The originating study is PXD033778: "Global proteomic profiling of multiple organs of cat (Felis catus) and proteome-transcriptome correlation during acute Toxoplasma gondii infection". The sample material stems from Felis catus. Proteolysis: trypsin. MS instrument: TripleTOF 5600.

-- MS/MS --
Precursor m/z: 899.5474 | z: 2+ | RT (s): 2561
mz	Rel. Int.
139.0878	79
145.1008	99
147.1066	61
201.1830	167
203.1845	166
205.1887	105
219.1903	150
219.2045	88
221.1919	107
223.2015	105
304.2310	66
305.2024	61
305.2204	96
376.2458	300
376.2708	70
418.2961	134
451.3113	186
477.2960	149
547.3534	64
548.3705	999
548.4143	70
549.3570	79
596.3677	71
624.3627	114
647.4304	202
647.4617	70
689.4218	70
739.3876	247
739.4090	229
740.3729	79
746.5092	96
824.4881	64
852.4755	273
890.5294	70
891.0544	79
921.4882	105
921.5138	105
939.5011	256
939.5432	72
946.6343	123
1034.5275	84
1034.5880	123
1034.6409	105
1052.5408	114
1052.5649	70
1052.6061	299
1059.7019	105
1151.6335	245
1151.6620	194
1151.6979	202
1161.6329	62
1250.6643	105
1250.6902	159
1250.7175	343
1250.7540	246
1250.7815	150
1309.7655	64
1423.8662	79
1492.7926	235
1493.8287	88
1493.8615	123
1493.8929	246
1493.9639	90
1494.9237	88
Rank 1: [+304.2054]-ATFDISLVVPK[+304.2054]
Assignment confidence: 0.99
Other candidates: none close
Modified residues: an iTRAQ 8-plex tag on the N-terminus and an iTRAQ 8-plex tag on K11
Elemental formula: C70[13C]14H140N18[15N]2O22
Mass error: -3.3 ppm
Intensity explained: 46%
Precursor neutral mass: 1797.080 Da
Peak annotations: 451.3113 y1, 548.3705 y2, 647.4304 y3, 746.5092 y4, 946.6343 y6, 1059.7019 y7, 376.2458 b1, 477.2960 b2, 624.3627 b3, 739.3876 b4, 852.4755 b5, 939.5011 b6, 1052.6061 b7, 1151.6620 b8, 1250.7175 b9, 921.4882 b6-H2O, 1034.5880 b7-H2O, 596.3677 a3, 890.5294 precursor-H2O++, 891.0544 precursor-NH3++